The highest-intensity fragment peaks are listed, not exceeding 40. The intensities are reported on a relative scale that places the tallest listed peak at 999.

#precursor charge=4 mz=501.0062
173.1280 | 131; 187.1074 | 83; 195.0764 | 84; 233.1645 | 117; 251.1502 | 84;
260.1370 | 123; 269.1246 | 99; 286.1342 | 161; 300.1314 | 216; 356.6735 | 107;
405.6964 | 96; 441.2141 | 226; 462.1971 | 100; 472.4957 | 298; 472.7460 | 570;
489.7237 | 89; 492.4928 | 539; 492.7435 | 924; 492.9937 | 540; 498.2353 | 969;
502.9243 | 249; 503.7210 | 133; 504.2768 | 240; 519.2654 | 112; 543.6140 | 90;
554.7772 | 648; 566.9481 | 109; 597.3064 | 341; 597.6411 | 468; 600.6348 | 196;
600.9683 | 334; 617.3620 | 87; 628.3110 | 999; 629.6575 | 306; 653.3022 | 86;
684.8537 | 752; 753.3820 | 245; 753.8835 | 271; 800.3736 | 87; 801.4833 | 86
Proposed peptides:
* NPGNLHLFINAYNSRRD (prob. 0.99)
Modified residues: none | Mass error: -1.0 ppm | Explained intensity: 58% | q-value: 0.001 | From protein: Protein NDRG1 (NDRG1, Q92597) | Location: 220-236
Peak annotations: 405.70 -> y6^2; 441.21 -> y7^2; 498.24 -> y8^2; 554.78 -> y9^2; 628.31 -> y10^2; 684.85 -> y11^2; 753.38 -> y12^2; 597.31 -> y15^3; 629.66 -> y16^3; 472.50 -> y16^4; 269.12 -> b3; 489.72 -> y8-NH3^2; 195.08 -> b2-NH3; 251.15 -> internal-LH; 519.27 -> internal-PGNLH; 472.75 -> y16^4 isotope; 597.64 -> y15^3 isotope; 753.88 -> y12^2 isotope

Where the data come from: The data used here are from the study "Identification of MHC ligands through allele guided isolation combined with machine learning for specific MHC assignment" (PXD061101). Source organism: Homo sapiens. Recorded for this sample: strain: LP-1; material: cell line MHC class I immunopeptides; extract: sequential acetonitrile elution (mix). Undigested sample; no protease applied. The peptide ions were fragmented by HCD; the mass spectrometer was Q Exactive.